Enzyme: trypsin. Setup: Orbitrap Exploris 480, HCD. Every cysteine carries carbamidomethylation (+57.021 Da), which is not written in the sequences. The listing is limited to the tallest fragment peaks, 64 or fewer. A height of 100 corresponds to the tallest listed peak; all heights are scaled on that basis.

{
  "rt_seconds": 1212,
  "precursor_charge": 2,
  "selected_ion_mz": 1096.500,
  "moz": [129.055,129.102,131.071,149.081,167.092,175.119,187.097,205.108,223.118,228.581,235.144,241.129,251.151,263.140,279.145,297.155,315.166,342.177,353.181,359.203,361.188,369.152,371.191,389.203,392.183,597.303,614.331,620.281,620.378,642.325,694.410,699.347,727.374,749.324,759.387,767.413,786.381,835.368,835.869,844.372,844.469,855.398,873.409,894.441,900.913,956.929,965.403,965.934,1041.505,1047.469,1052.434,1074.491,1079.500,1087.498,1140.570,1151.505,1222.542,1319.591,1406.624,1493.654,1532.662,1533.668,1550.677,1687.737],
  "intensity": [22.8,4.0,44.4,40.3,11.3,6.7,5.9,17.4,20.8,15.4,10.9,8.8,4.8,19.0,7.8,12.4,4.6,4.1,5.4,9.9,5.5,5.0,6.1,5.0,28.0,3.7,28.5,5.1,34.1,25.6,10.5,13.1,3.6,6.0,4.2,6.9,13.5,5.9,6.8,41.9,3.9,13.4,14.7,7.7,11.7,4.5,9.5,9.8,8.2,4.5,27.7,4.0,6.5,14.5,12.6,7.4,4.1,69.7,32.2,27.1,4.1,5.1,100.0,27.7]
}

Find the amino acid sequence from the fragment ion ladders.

With a charge of 2+, the precursor at m/z 1096.500 amounts to 2190.985 Da as a neutral molecule.

y ladder, starting at 19.018 for water plus a proton, read from the C-terminus:
y1 175.119: +156.101 = R
y3 359.203: +184.084 = a gap (could be P + S, in either order)
y5 620.281: +261.078 = a gap (could be C(+57.02) + T, or M(+15.99) + N, in either order)
y6 749.324: +129.043 = E
y8 965.403: +216.079 = a gap (could be D + T, or E + S, in either order)
y9 1052.434: +87.031 = S
y10 1151.505: +99.071 = V
y11 1222.542: +71.037 = A
y12 1319.591: +97.049 = P
y13 1406.624: +87.033 = S
y14 1493.654: +87.030 = S
y15 1550.677: +57.023 = G
y16 1687.737: +137.060 = H
From the last y ion to the whole peptide (MH+): 504.26 = an open gap

For the b series, read from the N-terminus and start from a proton (1.007):
b2 263.140: +262.133 = a gap (could be V + Y, in either order)
b3 392.183: +129.043 = E
b5 642.325: +250.142 = a gap (could be H + L/I, in either order)
b6 699.347: +57.022 = G
b7 786.381: +87.034 = S
b8 873.409: +87.028 = S
b10 1041.505: +168.096 = a gap (could be A + P, in either order)
b11 1140.570: +99.065 = V

Across the two ladders, b 392.183 to the complement of y 1687.737: 113.08 = L/I

Result: <262.133>ELHGSSPAVS<216.079>E<261.078><184.084>R, incomplete where a mass is shown. I and L are not distinguished.

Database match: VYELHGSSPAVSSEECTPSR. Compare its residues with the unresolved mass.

262.133: VY, 262.132 by calculation
216.079: SE, 216.075 by calculation
261.078: C[Carbamidomethyl]T, 261.078 by calculation
184.084: PS, 184.085 by calculation
Whole peptide: calculated 2190.985 Da, measured 2190.985.

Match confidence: 99%
Matched peaks: 175.119 -> y1 +R; 359.203 -> y3 +PS; 620.281 -> y5 +CT; 749.324 -> y6 +E; 965.403 -> y8 +SE; 1052.434 -> y9 +S; 1151.505 -> y10 +V; 1222.542 -> y11 +A; 1319.591 -> y12 +P; 1406.624 -> y13 +S; 1493.654 -> y14 +S; 1550.677 -> y15 +G; 1687.737 -> y16 +H; 844.372 -> y16++; 900.913 -> y17++ +L; 263.140 -> b2 +VY; 392.183 -> b3 +E; 642.325 -> b5 +LH; 699.347 -> b6 +G; 786.381 -> b7 +S; 873.409 -> b8 +S; 1041.505 -> b10 +PA; 1140.570 -> b11 +V; 965.934 -> b18++; 342.177 -> y3-NH3; 1532.662 -> y15-H2O; 835.368 -> y16-H2O++; 855.398 -> b8-H2O; 956.929 -> b18-H2O++; 235.144 -> a2; 614.331 -> a5; 1087.498 -> p-H2O++; 251.151 -> internal LH; 369.152 -> internal HGSS; 835.869 -> y16-H2O++ isotope; 1533.668 -> y15-H2O isotope